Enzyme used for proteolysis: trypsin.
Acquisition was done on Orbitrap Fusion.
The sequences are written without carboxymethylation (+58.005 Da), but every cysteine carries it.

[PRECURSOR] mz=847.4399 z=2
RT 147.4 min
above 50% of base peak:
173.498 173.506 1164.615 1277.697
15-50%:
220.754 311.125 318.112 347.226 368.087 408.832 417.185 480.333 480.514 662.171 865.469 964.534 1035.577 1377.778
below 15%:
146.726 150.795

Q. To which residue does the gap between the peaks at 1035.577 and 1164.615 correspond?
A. The distance between the peaks is 129.038, which fits the residue mass of glutamate (E), 129.043.

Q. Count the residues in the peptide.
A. 15 residues in total.

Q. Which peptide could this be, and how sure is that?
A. ADMVIEAVFEELSLK [0.99]

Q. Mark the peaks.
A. b3 = 318.112, y3 = 347.226, b4 = 417.185, y7 = 865.469, y8 = 964.534, y9 = 1035.577, y10 = 1164.615, y11 = 1277.697

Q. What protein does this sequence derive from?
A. Trifunctional enzyme subunit alpha, mitochondrial (HADHA, Q29554), residues 441 to 455 (other genes whose proteins hold it: 18).

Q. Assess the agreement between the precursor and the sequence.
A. Theoretical m/z = 847.4395, thus error = +0.5 ppm.